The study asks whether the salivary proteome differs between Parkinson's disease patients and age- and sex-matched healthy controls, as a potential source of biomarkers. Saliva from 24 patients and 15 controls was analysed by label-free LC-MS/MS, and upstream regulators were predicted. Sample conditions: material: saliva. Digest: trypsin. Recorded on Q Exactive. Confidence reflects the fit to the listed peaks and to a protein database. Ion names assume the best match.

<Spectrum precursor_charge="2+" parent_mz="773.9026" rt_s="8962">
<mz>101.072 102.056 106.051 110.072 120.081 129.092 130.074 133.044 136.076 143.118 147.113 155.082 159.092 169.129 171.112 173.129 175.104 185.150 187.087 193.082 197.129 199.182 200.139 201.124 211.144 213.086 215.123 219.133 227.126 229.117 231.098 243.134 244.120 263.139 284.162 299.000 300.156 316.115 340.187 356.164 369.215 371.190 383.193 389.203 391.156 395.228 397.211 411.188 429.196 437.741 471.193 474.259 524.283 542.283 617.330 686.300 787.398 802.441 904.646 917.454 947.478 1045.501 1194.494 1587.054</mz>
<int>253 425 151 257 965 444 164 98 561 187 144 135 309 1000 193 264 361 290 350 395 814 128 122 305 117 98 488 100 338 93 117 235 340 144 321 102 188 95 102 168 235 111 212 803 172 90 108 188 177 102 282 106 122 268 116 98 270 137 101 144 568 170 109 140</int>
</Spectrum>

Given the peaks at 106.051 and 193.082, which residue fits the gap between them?
For a gap of 87.031, the match is serine (S), with residue mass 87.032.

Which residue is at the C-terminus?
S, serine.

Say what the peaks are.
101.072 immonium Q
102.056 a1+
106.051 y1+
120.081 immonium F
193.082 y2+
231.098 a2+
284.162 internal PVS
300.156 internal EGL
316.115 b3+
371.190 y4-H2O+
389.203 y4+
411.188 b4-H2O+
429.196 b4+
542.283 b5+
802.441 b7+
917.454 b8+
1045.501 b9+

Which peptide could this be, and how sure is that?
EEGLILFDQIPVSS (confidence 99%)

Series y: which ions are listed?
y1, y2 and y4.

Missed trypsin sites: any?
It has none.